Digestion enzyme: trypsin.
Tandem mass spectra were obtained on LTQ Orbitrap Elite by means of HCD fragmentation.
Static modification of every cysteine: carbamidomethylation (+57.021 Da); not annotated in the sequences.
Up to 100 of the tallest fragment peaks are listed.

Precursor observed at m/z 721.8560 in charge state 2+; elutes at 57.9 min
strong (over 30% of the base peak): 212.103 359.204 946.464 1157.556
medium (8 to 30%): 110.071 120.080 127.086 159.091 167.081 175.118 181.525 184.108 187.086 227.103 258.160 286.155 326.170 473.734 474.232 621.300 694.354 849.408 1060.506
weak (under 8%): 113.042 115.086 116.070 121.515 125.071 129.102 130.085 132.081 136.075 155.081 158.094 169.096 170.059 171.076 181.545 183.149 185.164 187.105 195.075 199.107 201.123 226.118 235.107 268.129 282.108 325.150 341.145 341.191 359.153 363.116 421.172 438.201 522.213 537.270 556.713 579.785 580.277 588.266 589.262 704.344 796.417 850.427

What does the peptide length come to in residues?
12 residues long.

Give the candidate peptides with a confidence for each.
VWPNPEVFDPSR - 98%

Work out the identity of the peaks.
359.204 y3, 946.464 y8, 212.103 PN internal, 1157.556 y10, 258.160 a2, 286.155 b2, 621.300 y5, 474.232 y4, 184.108 PN-CO internal, 227.103 PE internal, 175.118 y1, 473.734 y8++, 1060.506 y9, 159.091 imm. W, 326.170 PEV internal, 120.080 imm. F, 849.408 y7, 199.107 PE-CO internal, 588.266 PEVFD internal, 438.201 PNPE internal, 341.145 NPE internal, 537.270 PNPEV internal, 341.191 y3-H2O, 158.094 y1-NH3

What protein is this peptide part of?
Cytochrome P450 4A10 (Cyp4a10, O88833), residues 423 to 434; the same sequence is also encoded elsewhere (other genes: 6).

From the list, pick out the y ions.
y1, y3, y4, y5, y7, y8, y9 and y10.

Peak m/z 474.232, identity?
The signal at m/z 474.232 corresponds to y4, namely the last 4 residues (DPSR), charge 1+.

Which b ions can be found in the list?
b2.